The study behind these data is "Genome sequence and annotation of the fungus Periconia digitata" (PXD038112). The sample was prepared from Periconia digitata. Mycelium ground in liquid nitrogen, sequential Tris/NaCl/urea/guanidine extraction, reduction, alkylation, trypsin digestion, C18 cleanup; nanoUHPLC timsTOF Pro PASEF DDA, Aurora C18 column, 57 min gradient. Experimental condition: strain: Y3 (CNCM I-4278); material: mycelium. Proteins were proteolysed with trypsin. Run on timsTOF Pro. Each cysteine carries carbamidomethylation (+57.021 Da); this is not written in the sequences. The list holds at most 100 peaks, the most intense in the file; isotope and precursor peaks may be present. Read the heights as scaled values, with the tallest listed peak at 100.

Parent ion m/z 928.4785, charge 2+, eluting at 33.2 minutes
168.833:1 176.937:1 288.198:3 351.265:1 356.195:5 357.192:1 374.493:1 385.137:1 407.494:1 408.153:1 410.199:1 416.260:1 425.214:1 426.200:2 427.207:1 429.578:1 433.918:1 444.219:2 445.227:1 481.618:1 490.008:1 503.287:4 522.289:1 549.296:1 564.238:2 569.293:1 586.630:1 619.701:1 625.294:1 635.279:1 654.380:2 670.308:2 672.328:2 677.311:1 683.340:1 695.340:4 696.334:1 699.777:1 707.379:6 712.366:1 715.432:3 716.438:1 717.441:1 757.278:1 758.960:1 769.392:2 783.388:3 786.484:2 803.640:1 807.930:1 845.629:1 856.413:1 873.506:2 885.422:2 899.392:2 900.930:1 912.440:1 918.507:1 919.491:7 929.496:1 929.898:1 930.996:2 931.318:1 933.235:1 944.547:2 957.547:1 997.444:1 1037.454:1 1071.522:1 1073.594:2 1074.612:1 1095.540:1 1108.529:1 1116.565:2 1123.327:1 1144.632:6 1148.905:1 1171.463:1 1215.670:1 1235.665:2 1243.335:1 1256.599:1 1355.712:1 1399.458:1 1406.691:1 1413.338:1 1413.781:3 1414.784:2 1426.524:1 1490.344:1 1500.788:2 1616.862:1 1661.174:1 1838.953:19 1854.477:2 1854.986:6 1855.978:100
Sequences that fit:
  QNLSPTAAEASAIVSQIR (high)
Monoisotopic mass: 1854.9799 Da; Precursor mass error: -20.2 ppm; Matched intensity: 68%; Bonds covered: 12 of 17; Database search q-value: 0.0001; Taxon: Periconia digitata; Order taken from the database: Q1-L3, P5-T6, I13-V14, I17-R18
What each peak is:
288.198,y2
356.195,b3
416.260,y3
425.214,b4-H2O
426.200,b4-NH3
427.207,b4-NH3 13C
503.287,y4
695.340,b7-NH3
707.379,y14++
712.366,b7
715.432,y6
716.438,y6 13C
717.441,y6 13C2
783.388,b8
786.484,y7
873.506,y8
912.440,b9
919.491,p-H2O++
944.547,y9
1073.594,y10
1144.632,y11
1215.670,y12
1413.781,y14
1414.784,y14 13C
1500.788,y15
1855.978,p